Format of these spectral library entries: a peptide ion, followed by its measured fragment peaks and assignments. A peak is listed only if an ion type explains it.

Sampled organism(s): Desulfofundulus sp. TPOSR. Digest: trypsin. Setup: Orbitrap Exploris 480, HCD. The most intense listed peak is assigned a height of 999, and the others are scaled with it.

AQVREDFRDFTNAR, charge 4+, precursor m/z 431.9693
120.08(66) <immonium F>
175.12(57) <y1>
183.08(66) <b2-17>
200.10(68) <b2>
246.16(34) <y2>
343.18(21) <y3-17>
360.20(63) <y3>
419.20(21) <int. DFR>
423.70(93) <b7^2>
461.25(40) <y4>
476.23(45) <y11^3>
500.25(209) <int. VRED>
505.25(61) <y8-17^2>
509.26(544) <y12^3>
513.76(999) <y8^2>
551.94(335) <y13^3>
559.27(37) <b9^2>
608.31(47) <y5>
635.80(38) <y10^2>
705.34(43) <y6-18>
723.35(46) <y6>
Estimated confidence: 0.99

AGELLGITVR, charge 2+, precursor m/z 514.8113
101.07(90) <a2>
102.06(168) <immonium E>
129.07(200) <b2>
175.12(127) <y1>
187.07(76) <int. GE>
201.12(49) <int. TV>
215.14(49) <int. IT>
230.12(48) <a3>
243.13(79) <int. EL>
258.11(362) <b3>
300.16(70) <int. GEL>
343.20(88) <a4>
371.19(169) <b4>
375.24(105) <y3>
488.32(69) <y4>
545.34(999) <y5>
658.43(704) <y6>
771.51(244) <y7>
Estimated confidence: 0.99

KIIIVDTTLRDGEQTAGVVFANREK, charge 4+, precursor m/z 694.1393
120.08(119) <immonium F>
129.10(999) <y1-18>
199.18(220) <int. II-28>
227.18(191) <int. II>
242.19(109) <b2>
355.27(88) <b3>
382.71(152) <y6^2>
432.24(228) <y7^2>
510.29(115) <y9^2>
546.30(143) <y4>
617.34(292) <y5>
689.89(119) <prec-17^4>
690.13(75) <prec-17^4 13C>
698.03(79) <y19^3>
727.92(77) <b13^2>
736.38(80) <y20^3>
764.41(704) <y6>
769.40(205) <y21^3>
791.95(110) <b14^2>
807.10(209) <y22^3>
833.46(76) <b23^3>
842.47(116) <b15^2>
844.79(355) <y23^3>
863.48(460) <y7>
878.00(63) <b16^2>
882.49(104) <y24^3>
897.99(74) <b17-17^2>
906.50(488) <b17^2>
956.04(164) <b18^2>
962.55(61) <y8>
1019.57(270) <y9>
1046.56(67) <y19^2>
1090.60(86) <y10>
1104.07(182) <y20^2>
1153.60(277) <y21^2>
1210.14(108) <y22^2>
Estimated confidence: 0.99

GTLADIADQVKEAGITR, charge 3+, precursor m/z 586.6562
131.08(132) <a2>
157.13(180) <int. LA-28>
159.08(138) <b2>
185.13(146) <int. LA>
254.15(352) <b3-18>
272.16(110) <b3>
300.16(184) <int. LAD>
446.27(111) <y4>
517.31(176) <y5>
558.80(154) <y10^2>
594.32(511) <y11^2>
646.36(253) <y6>
650.87(369) <y12^2>
708.38(856) <y13^2>
743.90(999) <y14^2>
774.45(351) <y7>
800.44(376) <y15^2>
873.51(155) <y8>
1187.64(102) <y11>
Estimated confidence: 0.99

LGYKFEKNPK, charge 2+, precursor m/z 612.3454
129.10(999) <y1-18>
136.08(460) <immonium Y>
147.11(84) <y1>
171.11(82) <b2>
226.16(165) <y2-18>
244.17(577) <y2>
292.17(156) <int. YK>
334.18(55) <b3>
341.18(47) <y3-17>
358.21(164) <y3>
445.76(272) <y7^2>
462.27(59) <b4>
486.31(151) <y4>
519.26(118) <int. FEKN>
527.29(233) <y8^2>
539.29(43) <b9^2>
546.80(52) <y9-18^2>
555.80(492) <y9^2>
591.33(60) <b5-18>
603.34(180) <prec-18^2>
603.84(211) <prec-17^2>
609.34(75) <b5>
615.35(183) <y5>
738.38(126) <b6>
762.42(701) <y6>
866.48(70) <b7>
890.52(247) <y7>
962.52(220) <b8-18>
980.52(233) <b8>
1053.58(41) <y8>
1110.60(75) <y9>
Estimated confidence: 0.99